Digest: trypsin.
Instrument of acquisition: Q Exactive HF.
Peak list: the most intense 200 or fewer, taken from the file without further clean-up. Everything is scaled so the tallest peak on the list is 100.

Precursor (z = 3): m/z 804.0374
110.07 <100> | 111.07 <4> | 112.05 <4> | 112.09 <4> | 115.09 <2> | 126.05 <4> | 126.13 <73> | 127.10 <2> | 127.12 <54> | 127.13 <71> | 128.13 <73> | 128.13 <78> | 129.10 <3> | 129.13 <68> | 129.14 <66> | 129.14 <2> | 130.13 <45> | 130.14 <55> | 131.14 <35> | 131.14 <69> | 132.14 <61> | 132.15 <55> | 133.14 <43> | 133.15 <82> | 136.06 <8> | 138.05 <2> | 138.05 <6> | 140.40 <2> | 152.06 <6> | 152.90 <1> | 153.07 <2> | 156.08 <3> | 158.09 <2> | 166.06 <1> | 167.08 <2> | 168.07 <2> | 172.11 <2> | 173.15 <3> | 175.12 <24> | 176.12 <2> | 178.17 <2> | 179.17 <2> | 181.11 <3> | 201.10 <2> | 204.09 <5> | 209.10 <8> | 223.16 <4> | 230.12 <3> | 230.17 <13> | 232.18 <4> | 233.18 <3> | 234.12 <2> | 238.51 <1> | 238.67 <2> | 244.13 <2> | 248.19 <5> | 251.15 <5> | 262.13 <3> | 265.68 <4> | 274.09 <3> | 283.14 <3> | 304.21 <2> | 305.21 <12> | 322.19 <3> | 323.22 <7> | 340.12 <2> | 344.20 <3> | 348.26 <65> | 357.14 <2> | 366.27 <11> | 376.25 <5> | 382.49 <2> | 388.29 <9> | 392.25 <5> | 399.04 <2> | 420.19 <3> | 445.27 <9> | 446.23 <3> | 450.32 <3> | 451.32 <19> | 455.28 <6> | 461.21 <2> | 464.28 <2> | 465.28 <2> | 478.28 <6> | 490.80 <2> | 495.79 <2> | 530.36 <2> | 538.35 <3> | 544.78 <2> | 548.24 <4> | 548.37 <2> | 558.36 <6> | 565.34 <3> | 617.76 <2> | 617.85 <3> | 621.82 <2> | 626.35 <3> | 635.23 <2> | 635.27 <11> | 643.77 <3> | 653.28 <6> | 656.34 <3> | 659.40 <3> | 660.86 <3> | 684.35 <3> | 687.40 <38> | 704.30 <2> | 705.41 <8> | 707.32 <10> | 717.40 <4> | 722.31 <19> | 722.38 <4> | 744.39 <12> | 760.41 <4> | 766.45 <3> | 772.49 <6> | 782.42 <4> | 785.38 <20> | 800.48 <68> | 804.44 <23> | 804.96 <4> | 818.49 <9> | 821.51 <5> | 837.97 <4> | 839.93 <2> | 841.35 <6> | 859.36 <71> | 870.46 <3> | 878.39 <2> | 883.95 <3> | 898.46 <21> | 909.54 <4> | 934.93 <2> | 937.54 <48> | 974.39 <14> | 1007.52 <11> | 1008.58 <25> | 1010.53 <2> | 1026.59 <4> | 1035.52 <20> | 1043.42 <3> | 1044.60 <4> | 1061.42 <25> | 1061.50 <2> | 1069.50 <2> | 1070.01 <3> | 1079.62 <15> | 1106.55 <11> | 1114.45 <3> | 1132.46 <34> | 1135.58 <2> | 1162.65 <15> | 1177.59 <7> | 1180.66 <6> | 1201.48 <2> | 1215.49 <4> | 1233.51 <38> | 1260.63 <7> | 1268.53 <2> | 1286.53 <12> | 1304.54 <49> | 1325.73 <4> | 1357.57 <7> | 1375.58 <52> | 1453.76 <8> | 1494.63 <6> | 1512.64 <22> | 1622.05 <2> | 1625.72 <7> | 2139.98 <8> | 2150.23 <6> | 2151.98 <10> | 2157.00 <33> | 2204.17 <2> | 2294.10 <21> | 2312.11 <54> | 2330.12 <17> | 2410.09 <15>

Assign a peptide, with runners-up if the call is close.
(tmtpro)-AS(ph)LELHAATASDHSSSGNDR - confident, 99%

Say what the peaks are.
* 175.12 = y1
* 461.21 = y4
* 548.24 = y5
* 635.27 = y6
* 722.31 = y7
* 859.36 = y8
* 974.39 = y9
* 1061.42 = y10
* 1132.46 = y11
* 1233.51 = y12
* 1304.54 = y13
* 1375.58 = y14
* 1512.64 = y15
* 1625.72 = y16
* 376.25 = b1
* 656.34 = b3
* 785.38 = b4
* 898.46 = b5
* 1035.52 = b6
* 1106.55 = b7
* 1177.59 = b8
* 158.09 = y1-NH3
* 704.30 = y7-H2O
* 841.35 = y8-H2O
* 1043.42 = y10-H2O
* 1114.45 = y11-H2O
* 1215.49 = y12-H2O
* 1286.53 = y13-H2O
* 643.77 = y13-H2O 2+
* 1357.57 = y14-H2O
* 1494.63 = y15-H2O
* 445.27 = b2-H3PO4
* 558.36 = b3-H3PO4
* 687.40 = b4-H3PO4
* 800.48 = b5-H3PO4
* 937.54 = b6-H3PO4
* 1008.58 = b7-H3PO4
* 1079.62 = b8-H3PO4
* 1180.66 = b9-H3PO4
* 1260.63 = b9-H2O
* 626.35 = b10-H3PO4 2+
* 1453.76 = b12-H3PO4
* 1069.50 = b19-H3PO4 2+
* 348.26 = a1
* 870.46 = a5
* 1007.52 = a6
* 2410.09 = p
* 181.11 = internal-HA-CO
* 209.10 = internal-HA
* 223.16 = internal-LH-CO
* 244.13 = internal-AAT
* 251.15 = internal-LH
* 322.19 = internal-LHA
* 340.12 = internal-SDH
* 110.07 = immonium H
* 112.09 = immonium R-NH3
* 305.21 = intact tag
* 126.13 = reporter ion
* 127.12 = reporter ion
* 127.13 = reporter ion
* 128.13 = reporter ion
* 128.13 = reporter ion
* 129.13 = reporter ion
* 129.14 = reporter ion
* 129.14 = reporter ion
* 130.13 = reporter ion
* 130.14 = reporter ion
* 131.14 = reporter ion
* 131.14 = reporter ion
* 132.14 = reporter ion
* 132.15 = reporter ion
* 133.14 = reporter ion
* 133.15 = reporter ion
* 111.07 = immonium H iso1
* 176.12 = y1 iso1
* 1070.01 = b19-H3PO4 2+ iso1

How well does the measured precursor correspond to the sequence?
Theoretical m/z 804.0367; mass error +0.9 ppm.